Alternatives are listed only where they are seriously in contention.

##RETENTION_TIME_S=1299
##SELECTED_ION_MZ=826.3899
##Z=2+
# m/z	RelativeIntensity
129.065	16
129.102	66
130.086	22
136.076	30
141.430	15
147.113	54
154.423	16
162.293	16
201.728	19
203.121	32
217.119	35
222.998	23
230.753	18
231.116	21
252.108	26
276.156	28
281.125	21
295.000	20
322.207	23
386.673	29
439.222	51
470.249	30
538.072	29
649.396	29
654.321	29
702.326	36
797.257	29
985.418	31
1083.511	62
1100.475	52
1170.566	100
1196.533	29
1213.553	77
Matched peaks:
147.11: y1
276.16: y2
439.22: y3
1083.51: y9
1170.57: y10
654.32: y11^2
231.12: b2
1100.48: b10
1213.55: b11
129.10: y1-H2O
130.09: y1-NH3
702.33: y12-H2O^2
1196.53: b11-NH3
203.12: a2
252.11: internal NH
136.08: imm. Y
Candidates, best first: {"MVNHSSSLDEIYEK": "99%"}
Modified residues: none
Formula: C70H110N18O26S
Theoretical neutral mass: 1650.7559 Da
Precursor mass error: +5.6 ppm
From protein: D-3-phosphoglycerate dehydrogenase (pdxB, B0MCE6)
Residues: 179-192
Observed mass: 1650.765 Da
Residues the ladder does not order: M1-V2, S6-E10

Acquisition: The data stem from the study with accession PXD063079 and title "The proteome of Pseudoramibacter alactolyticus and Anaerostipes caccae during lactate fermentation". Species in the dataset: Anaerostipes caccae and Pseudoramibacter alactolyticus. Sample conditions: material: cells; time: mid-exponential phase. Digestion of the proteins employed trypsin. Measured on Q Exactive (HCD).